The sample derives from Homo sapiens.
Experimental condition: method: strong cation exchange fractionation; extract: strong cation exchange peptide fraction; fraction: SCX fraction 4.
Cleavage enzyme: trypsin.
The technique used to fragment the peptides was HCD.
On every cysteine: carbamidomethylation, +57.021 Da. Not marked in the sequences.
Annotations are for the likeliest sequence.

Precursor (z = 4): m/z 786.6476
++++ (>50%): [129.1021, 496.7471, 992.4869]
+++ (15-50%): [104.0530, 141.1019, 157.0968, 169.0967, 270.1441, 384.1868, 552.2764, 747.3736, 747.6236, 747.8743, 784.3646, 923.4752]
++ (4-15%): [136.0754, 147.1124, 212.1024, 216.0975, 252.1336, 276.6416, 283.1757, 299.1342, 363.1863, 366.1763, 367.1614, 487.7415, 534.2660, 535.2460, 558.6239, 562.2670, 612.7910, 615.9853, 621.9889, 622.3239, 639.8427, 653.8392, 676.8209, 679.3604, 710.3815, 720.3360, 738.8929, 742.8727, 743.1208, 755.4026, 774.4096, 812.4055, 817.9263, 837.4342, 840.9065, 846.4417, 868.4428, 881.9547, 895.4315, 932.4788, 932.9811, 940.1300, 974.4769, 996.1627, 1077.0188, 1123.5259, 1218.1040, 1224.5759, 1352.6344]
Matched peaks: imm(M) = 104.0530; a2 = 129.1021; int. PA-CO = 141.1019; y1 = 147.1124; b2 = 157.0968; int. PA = 169.0967; int. NP = 212.1024; int. TN = 216.0975; int. PAT-H2O = 252.1336; int. PAT = 270.1441; int. PGK = 283.1757; y3 = 363.1863; int. PATN = 384.1868; y9-H2O++ = 487.7415; y9++ = 496.7471; int. PATNPA = 552.2764; y10++ = 562.2670; y11++ = 612.7910; y13++ = 676.8209; y6 = 679.3604; y14++ = 720.3360; y32++++ = 747.3736; y32++++ M+1 = 747.6236; y32++++ M+2 = 747.8743; y16++ = 784.3646; y26+++ = 812.4055; y17++ = 840.9065; y28+++ = 868.4428; y8 = 895.4315; y30+++ = 940.1300; y9-H2O = 974.4769; y9 = 992.4869; y32+++ = 996.1627; y23++ = 1077.0188; y10 = 1123.5259; y26++ = 1218.1040; y11 = 1224.5759; y13 = 1352.6344
Likeliest peptide: GVPATNPAPGKGTGSGLIGASGATMPTDTSKSEK with an M+1 precursor (prob. 90%)
Mods: none
Calculated mass: 3141.5612 Da
Matched intensity: 79%
Bond coverage: 16 of 33
Source protein: Chromobox protein homolog 2 (CBX2, Q14781)
Position in protein: 380-413
Taxon: Homo sapiens
Order taken from the database: G1-V2, P3-A4, T5-N6, P7-A8, P9-K11, G12-L17, G19-A20, G22-A23, T27-D28, T29-K31, S32-E33